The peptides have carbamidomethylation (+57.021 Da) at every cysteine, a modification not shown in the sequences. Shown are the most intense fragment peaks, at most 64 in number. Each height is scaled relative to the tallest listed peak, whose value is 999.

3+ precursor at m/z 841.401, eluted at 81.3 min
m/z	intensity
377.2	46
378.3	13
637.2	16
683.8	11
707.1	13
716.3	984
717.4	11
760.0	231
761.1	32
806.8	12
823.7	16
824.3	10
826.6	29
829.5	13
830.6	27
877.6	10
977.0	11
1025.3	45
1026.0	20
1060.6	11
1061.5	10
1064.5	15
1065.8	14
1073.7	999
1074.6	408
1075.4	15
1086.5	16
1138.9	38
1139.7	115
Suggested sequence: NMMPPPNQRPSPDQPFPLSTDR
ID confidence: probable
Modified residues: none | Explained intensity: 74% | Bonds covered: 3 of 21 | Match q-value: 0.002 | Species: Magallana gigas | Residues the ladder does not order: N1-M2, P5-R22
Fragment annotation:
377.2	b3
378.3	b3 iso1
716.3	y19^3+
760.0	y20^3+
1025.3	y18^2+
1073.7	y19^2+
1138.9	y20^2+

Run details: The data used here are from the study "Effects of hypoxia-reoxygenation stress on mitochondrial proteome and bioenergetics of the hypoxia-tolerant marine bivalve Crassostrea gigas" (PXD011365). This sample is of Magallana gigas origin. Experimental condition: material: gill mitochondria; extract: phosphoprotein-enriched mitochondrial proteins. The enzyme used for digestion was trypsin. The peptide ions were fragmented by CID. Fragment tolerance: 0.5 m/z.